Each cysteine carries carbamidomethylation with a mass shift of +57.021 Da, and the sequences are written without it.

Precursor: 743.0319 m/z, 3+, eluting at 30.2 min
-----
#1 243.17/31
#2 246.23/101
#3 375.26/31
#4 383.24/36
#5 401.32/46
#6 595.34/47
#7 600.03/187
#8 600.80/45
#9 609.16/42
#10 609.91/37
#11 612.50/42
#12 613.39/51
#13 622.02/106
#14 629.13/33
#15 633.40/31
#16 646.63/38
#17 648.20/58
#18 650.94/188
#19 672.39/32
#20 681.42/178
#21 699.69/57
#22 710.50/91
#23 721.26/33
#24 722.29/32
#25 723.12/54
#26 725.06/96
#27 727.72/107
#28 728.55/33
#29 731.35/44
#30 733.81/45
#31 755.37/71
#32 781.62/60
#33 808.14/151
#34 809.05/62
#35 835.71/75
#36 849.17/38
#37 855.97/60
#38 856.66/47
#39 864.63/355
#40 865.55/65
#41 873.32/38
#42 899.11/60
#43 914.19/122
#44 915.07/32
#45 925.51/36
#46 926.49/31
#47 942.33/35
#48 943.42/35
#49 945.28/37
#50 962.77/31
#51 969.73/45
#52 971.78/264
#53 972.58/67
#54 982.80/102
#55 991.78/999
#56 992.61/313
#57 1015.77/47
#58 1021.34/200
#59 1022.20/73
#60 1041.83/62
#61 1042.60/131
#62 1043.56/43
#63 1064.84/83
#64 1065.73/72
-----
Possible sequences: {"VSVDVICGHGSFTSPHSVDVK": "99%"}
PTMs: only the fixed ones
Elemental formula: C96H151N27O32S
Theoretical neutral mass: 2226.0739 Da
Precursor mass error: -0.0 ppm
Intensity explained: 49%
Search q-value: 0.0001
Organism: Trypanosoma brucei
Neutral mass: 2226.074 Da
Peak annotations:
-----
#1 243.17/31 unassigned
#2 246.23/101 y2
#3 375.26/31 unassigned
#4 383.24/36 b4-H2O
#5 401.32/46 b4
#6 595.34/47 b6-H2O
#7 600.03/187 unassigned
#8 600.80/45 unassigned
#9 609.16/42 unassigned
#10 609.91/37 unassigned
#11 612.50/42 unassigned
#12 613.39/51 b6
#13 622.02/106 y12-H2O^2
#14 629.13/33 unassigned
#15 633.40/31 unassigned
#16 646.63/38 unassigned
#17 648.20/58 unassigned
#18 650.94/188 unassigned
#19 672.39/32 unassigned
#20 681.42/178 y19^3
#21 699.69/57 unassigned
#22 710.50/91 unassigned
#23 721.26/33 unassigned
#24 722.29/32 unassigned
#25 723.12/54 unassigned
#26 725.06/96 unassigned
#27 727.72/107 y14^2
#28 728.55/33 unassigned
#29 731.35/44 unassigned
#30 733.81/45 unassigned
#31 755.37/71 b7-H2O
#32 781.62/60 unassigned
#33 808.14/151 y15^2
#34 809.05/62 unassigned
#35 835.71/75 unassigned
#36 849.17/38 unassigned
#37 855.97/60 unassigned
#38 856.66/47 unassigned
#39 864.63/355 y16^2
#40 865.55/65 unassigned
#41 873.32/38 unassigned
#42 899.11/60 unassigned
#43 914.19/122 y17^2
#44 915.07/32 unassigned
#45 925.51/36 unassigned
#46 926.49/31 unassigned
#47 942.33/35 unassigned
#48 943.42/35 unassigned
#49 945.28/37 unassigned
#50 962.77/31 unassigned
#51 969.73/45 unassigned
#52 971.78/264 y18^2
#53 972.58/67 unassigned
#54 982.80/102 unassigned
#55 991.78/999 b19^2
#56 992.61/313 unassigned
#57 1015.77/47 unassigned
#58 1021.34/200 y19^2
#59 1022.20/73 unassigned
#60 1041.83/62 unassigned
#61 1042.60/131 unassigned
#62 1043.56/43 unassigned
#63 1064.84/83 y20^2
#64 1065.73/72 unassigned
-----

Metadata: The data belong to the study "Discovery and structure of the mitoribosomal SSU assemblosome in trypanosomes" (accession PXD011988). Sample organism: Trypanosoma brucei brucei TREU927. Recorded for this sample: strain: TREU927; material: affinity-purified mitoribosomal small subunit assembly intermediate. The proteins had been digested by trypsin. The measurements were made on LTQ Orbitrap Elite. Fragment m/z values are accurate only to about 0.5.